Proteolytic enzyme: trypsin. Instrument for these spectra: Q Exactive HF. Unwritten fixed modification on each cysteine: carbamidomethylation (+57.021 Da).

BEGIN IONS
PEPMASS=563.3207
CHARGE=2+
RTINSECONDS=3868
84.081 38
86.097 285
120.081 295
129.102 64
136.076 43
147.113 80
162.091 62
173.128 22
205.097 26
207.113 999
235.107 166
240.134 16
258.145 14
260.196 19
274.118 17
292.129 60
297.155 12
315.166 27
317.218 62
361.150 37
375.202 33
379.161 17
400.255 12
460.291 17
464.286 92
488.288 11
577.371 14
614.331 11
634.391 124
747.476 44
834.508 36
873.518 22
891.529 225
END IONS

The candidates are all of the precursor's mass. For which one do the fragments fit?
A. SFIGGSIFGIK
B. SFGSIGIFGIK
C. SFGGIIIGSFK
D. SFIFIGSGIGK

Candidate B. A count of matched b and y ions gives 7 for A, 12 for B, 5 for C and 4 for D.

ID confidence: very strong, 99%
Identified fragments:
a2	207.113
immonium F	120.081
immonium L/I	86.097
y9	891.529
b2	235.107
y6	634.391
y4	464.286
y1	147.113
y1-H2O	129.102
y3	317.218
b3	292.129
y7	747.476
immonium K-NH3	84.081
b4-H2O	361.150
y8	834.508
int. GIFG	375.202
int. GSIG	315.166
int. FG	205.097
y9-H2O	873.518
y2	260.196
b4	379.161
b3-H2O	274.118
int. GSI-H2O	240.134
int. GSI	258.145
y5	577.371